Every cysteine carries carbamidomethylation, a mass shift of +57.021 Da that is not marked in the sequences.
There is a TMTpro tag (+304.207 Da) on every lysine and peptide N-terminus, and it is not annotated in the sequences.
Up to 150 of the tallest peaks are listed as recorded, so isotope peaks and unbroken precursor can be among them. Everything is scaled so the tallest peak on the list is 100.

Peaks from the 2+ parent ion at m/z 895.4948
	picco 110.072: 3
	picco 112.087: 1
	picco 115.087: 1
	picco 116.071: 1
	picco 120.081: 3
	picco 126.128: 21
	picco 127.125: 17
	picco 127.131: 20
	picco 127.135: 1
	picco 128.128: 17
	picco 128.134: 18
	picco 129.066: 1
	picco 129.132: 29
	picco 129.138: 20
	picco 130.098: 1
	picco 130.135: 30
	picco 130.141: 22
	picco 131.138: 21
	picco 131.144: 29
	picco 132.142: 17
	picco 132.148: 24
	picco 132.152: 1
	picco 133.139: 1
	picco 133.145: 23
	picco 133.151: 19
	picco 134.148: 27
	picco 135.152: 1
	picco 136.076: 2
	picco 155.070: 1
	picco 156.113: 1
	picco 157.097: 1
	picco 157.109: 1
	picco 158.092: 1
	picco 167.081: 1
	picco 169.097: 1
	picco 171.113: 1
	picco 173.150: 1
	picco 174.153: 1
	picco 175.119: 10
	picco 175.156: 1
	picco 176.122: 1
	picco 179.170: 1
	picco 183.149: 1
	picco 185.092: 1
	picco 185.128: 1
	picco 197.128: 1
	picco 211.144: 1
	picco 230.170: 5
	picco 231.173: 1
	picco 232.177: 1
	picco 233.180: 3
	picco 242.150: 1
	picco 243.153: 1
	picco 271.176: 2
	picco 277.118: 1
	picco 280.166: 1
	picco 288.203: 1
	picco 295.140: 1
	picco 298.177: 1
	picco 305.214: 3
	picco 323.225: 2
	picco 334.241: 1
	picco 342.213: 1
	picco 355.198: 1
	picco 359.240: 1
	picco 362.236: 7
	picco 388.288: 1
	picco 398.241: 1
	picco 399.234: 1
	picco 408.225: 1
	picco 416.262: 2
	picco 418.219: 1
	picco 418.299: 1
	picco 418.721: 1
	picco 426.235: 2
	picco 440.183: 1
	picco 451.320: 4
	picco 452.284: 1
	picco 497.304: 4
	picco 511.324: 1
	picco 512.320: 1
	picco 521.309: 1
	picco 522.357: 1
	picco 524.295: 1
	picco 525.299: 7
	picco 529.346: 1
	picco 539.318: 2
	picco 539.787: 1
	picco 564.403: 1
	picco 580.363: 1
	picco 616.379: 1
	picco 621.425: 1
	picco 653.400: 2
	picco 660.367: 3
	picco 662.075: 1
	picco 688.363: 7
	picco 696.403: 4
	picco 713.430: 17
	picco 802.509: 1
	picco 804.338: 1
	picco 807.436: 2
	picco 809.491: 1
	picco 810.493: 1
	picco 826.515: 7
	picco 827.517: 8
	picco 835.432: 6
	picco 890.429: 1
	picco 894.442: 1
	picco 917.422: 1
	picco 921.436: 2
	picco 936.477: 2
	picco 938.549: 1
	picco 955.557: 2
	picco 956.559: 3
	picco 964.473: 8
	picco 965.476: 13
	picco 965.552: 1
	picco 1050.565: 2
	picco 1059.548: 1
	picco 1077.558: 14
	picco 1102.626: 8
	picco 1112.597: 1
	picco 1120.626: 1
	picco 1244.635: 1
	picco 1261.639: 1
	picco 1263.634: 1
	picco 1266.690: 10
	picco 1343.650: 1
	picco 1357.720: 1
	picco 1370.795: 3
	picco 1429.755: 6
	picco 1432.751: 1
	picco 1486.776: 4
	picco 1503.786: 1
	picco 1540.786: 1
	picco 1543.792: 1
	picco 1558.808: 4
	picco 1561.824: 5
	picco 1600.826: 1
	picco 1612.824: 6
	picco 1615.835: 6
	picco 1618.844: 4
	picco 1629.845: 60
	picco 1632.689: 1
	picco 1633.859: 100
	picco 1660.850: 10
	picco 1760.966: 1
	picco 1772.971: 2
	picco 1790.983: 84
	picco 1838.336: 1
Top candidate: GYYFEIPSIGAIR
Conf.: 99%
Other contenders: -
Molecular formula: C79[13C]7H129N17[15N]2O22
Monoisotopic mass: 1788.9735 Da
Precursor mass error: +0.9 ppm
Bonds covered: 12 of 12
Protein match: LOW QUALITY PROTEIN: voltage-dependent calcium channel subunit alpha-2/delta-2 (CACNA2D2, A0A9F5MX28)
Residues: 311-323
Measured neutral mass: 1788.975 Da
Fragment ions: y1 at 175.119, y2 at 288.203, y3 at 359.240, y4 at 416.262, y5 at 529.346, y6 at 616.379, y7 at 713.430, y8 at 826.515, y9 at 955.557, y10 at 1102.626, b1 at 362.236, b2 at 525.299, b3 at 688.363, b4 at 835.432, b5 at 964.473, b6 at 1077.558, b8 at 1261.639, y1-H2O at 157.109, y1-NH3 at 158.092, y2-NH3 at 271.176, y3-NH3 at 342.213, y4-NH3 at 399.234, y5-NH3 at 512.320, y7-NH3 at 696.403, y8-NH3 at 809.491, b6-H2O at 1059.548, a1 at 334.241, a2 at 497.304, a3 at 660.367, a4 at 807.436, a5 at 936.477, internal-IGA at 242.150, internal-IPS-H2O at 280.166, internal-IPS at 298.177, internal-PSIG at 355.198, internal-PSIGA at 426.235, internal-YFE at 440.183, internal-PSIGAI at 539.318, immonium R-NH3 at 112.087, immonium F at 120.081, immonium Y at 136.076, cleaved tag at 305.214, tag reporter at 126.128, tag reporter at 127.125, tag reporter at 127.131, tag reporter at 127.135, tag reporter at 128.128, tag reporter at 128.134, tag reporter at 129.132, tag reporter at 129.138, tag reporter at 130.135, tag reporter at 130.141, tag reporter at 131.138, tag reporter at 131.144, tag reporter at 132.142, tag reporter at 132.148, tag reporter at 132.152, tag reporter at 133.139, tag reporter at 133.145, tag reporter at 133.151, tag reporter at 134.148, tag reporter at 135.152, y1 M+1 at 176.122, internal-IGA M+1 at 243.153

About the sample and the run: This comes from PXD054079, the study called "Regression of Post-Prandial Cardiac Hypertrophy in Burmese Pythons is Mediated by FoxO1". Taxon: Python bivittatus. Experimental condition: material: heart ventricle tissue; mixed: pooled feeding timepoints (TMT multiplex). Protease: trypsin. Acquisition instrument: Q Exactive HF-X. Peaks come from MaxQuant's processed lists, in which most multiply charged fragments are given as 1+.